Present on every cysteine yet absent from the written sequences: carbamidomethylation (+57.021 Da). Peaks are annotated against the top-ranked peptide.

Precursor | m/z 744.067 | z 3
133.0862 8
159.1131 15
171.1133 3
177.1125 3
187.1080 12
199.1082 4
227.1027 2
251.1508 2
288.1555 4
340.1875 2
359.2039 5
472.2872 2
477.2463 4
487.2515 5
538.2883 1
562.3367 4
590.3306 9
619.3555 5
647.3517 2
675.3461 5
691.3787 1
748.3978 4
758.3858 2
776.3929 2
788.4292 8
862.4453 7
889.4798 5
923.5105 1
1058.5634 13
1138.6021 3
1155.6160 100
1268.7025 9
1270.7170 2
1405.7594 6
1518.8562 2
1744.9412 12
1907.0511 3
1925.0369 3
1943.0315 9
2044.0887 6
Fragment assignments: 359.2039 -> y3 +PSR, 472.2872 -> y4 +I, 619.3555 -> y5 +F, 748.3978 -> y6 +E, 862.4453 -> y7 +N, 1058.5634 -> y9 +PV, 1155.6160 -> y10 +P, 1268.7025 -> y11 +L, 1405.7594 -> y12 +H, 1518.8562 -> y13 +L, 1744.9412 -> y15 +PE, 1943.0315 -> y17 +PT, 2044.0887 -> y18 +T, 187.1080 -> b2 +SV, 288.1555 -> b3 +T, 538.2883 -> b10^2+, 1138.6021 -> y10-NH3, 1925.0369 -> y17-H2O, 159.1131 -> a2, 171.1133 -> internal-TP-CO, 199.1082 -> internal-TP, 227.1027 -> internal-PE, 251.1508 -> internal-LH, 340.1875 -> internal-PEL, 477.2463 -> internal-PELH, 487.2515 -> internal-EFIP, 590.3306 -> internal-PELHL, 675.3461 -> internal-PTPELH
Leading candidate: SVTPTPELHLPPVNEFIPSR, confident
Mods: none
Theoretical neutral mass: 2229.1794 Da
Cleavages seen: 13 of 19
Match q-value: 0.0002
Protein match: Insulin-degrading enzyme (LOC113505516, A0A7E5WU41)
Organism: Trichoplusia ni
Measured neutral mass: 2229.179 Da
Stretches of unproven order: S1-V2, P4-T5, P6-E7, P12-V13, P18-R20

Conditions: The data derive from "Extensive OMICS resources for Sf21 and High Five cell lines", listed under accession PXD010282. The study covers Spodoptera frugiperda and Trichoplusia ni. Experimental condition: strain: High Five; material: cells; extract: tryptic peptides, high pH reversed-phase prefractionated; method: MaxQuant Andromeda peak list, HCD FTMS. Proteolytic enzyme: trypsin. These are deconvoluted peaks, so an ion of higher charge, the precursor included, can appear at its 1+ m/z.